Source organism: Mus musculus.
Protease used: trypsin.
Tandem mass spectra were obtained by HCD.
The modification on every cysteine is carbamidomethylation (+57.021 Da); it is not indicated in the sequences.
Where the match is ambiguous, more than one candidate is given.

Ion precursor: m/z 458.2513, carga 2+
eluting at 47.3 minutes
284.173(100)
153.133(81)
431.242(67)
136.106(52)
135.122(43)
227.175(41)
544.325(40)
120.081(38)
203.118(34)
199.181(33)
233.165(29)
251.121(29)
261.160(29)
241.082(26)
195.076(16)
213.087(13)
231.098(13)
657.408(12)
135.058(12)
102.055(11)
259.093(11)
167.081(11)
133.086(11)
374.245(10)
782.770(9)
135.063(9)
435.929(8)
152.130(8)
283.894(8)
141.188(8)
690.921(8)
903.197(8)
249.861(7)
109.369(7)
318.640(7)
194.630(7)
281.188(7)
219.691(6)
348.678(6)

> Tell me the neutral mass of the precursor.
914.488 Da, from (m/z − 1.00728) × 2.

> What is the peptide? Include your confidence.
EELLFMK[Label:13C(6)], probability 99%

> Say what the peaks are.
284.17 (y2+), 153.13 (y1+), 431.24 (y3+), 136.11 (y1-NH3+), 135.12 (y1-H2O+), 227.18 (int. LL), 544.33 (y4+), 120.08 (immonium F), 199.18 (int. LL-CO), 233.17 (int. LF-CO), 261.16 (int. LF), 241.08 (b2-H2O+), 231.10 (a2+), 657.41 (y5+), 102.06 (a1+), 259.09 (b2+), 374.25 (int. LLF)

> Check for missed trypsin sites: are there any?
It has none.

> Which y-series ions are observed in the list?
y1, y2, y3, y4 and y5.

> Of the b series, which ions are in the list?
b2.

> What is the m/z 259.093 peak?
The signal at m/z 259.093 corresponds to b2+, namely the first 2 residues (EE), charge 1+.